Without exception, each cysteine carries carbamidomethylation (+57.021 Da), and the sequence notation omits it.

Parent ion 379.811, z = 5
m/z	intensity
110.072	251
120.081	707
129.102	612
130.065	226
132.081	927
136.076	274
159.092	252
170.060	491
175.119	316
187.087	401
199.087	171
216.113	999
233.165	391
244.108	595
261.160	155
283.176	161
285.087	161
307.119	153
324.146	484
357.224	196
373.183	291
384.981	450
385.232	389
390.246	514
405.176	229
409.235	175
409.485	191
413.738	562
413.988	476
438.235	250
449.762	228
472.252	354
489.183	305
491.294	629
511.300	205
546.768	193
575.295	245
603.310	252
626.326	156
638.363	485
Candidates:
#1 GWDTRVPGKFLFTSKR: 90%
PTMs: none
Calculated mass: 1894.0214 Da
Explained intensity: 39%
Bond coverage: 6 of 15
From protein: Diphthine methyltransferase (DPH7, Q9BTV6)
Residues: 222-237
Residues the ladder does not order: G1-W2, D3-K9, F10-L11, S14-K15
Peak annotations: 120.081 imm F; 159.092 imm W; 175.119 y1+; 216.113 a2+; 244.108 b2+; 283.176 internal PGK; 357.224 internal TRV; 373.183 internal DTR; 390.246 y3+; 449.762 y7++; 472.252 internal DTRV; 491.294 y4+; 638.363 y5+

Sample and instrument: The analysed material came from Homo sapiens. The sample was digested using trypsin. Fragmentation | HCD.